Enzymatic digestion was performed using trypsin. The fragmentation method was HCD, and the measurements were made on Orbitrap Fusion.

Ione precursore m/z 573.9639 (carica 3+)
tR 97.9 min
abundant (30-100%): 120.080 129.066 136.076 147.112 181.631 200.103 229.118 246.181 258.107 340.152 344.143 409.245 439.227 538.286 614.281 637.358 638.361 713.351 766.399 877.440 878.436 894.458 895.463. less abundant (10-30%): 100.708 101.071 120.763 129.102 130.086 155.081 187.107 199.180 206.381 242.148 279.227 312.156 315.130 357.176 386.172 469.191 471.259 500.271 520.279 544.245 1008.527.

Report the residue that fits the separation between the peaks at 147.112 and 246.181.
The gap equals 99.069 and corresponds to valine (V), which has a residue mass of 99.068.

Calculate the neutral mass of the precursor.
It is 1718.870 Da, since (m/z − 1.00728) × 3 gives that value.

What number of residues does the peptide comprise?
16 residues long.

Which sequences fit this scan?
AGAAN[+0.9840]LDVIQEVEYVK
Chance of being right: 95%

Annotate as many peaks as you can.
713.351 → b_8
614.281 → b_7
766.399 → y_6
877.440 → y_7-NH3
894.458 → y_7
439.227 → y_7-NH3 2+
409.245 → y_3
246.181 → y_2
200.103 → b_3
147.112 → y_1
258.107 → internal QE
538.286 → y_4
229.118 → internal N[+0.9840]L
637.358 → y_5
129.066 → b_2
136.076 → immonium Y
520.279 → y_4-H2O
357.176 → internal QEV
315.130 → internal GAAN[+0.9840]
101.071 → a_2
242.148 → internal IQ
386.172 → b_5
130.086 → y_1-NH3
129.102 → y_1-H2O

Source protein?
Putative DEAD-box ATP-dependent RNA helicase 43 (RH43, Q9SZB4), residues 317 to 332 (other genes whose proteins hold it: 6).

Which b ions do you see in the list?
b2, b3, b5, b7 and b8.

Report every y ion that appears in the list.
y1, y2, y3, y4, y5, y6 and y7.